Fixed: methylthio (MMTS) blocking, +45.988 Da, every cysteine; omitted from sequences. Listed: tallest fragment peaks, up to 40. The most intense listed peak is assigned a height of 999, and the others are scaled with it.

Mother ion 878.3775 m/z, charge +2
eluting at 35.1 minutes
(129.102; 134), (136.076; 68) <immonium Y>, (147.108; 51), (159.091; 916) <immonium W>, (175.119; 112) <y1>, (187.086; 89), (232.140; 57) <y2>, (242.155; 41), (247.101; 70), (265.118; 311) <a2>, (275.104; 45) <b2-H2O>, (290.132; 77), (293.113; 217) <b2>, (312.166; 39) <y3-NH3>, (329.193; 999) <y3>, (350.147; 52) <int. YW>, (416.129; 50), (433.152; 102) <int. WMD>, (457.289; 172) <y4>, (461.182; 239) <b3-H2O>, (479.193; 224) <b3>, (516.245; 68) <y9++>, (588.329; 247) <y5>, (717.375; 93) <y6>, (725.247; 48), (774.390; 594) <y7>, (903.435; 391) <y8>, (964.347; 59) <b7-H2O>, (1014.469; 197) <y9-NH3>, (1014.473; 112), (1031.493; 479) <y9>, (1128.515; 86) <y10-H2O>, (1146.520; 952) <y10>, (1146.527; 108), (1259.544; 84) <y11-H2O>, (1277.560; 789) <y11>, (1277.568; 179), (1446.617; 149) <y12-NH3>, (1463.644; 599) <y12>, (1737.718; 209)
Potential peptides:
1. EYWMDQEGEMKPGR - almost certain, 99%
Modifications: none | Formula: C75H110N20O25S2 | Error: +0.7 ppm | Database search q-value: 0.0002 | From protein: Activated RNA polymerase II transcriptional coactivator p15 (SUB1, A0AAD8GLP8) | Position in protein: 88-101 | Order not fixed by the main ion series: E1-Y2

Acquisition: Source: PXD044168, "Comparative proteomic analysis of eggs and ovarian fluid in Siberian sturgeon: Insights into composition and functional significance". The sample was prepared from Acipenser baerii. Proteins were subjected to digestion with trypsin. The peptides were measured on Orbitrap Exploris 480.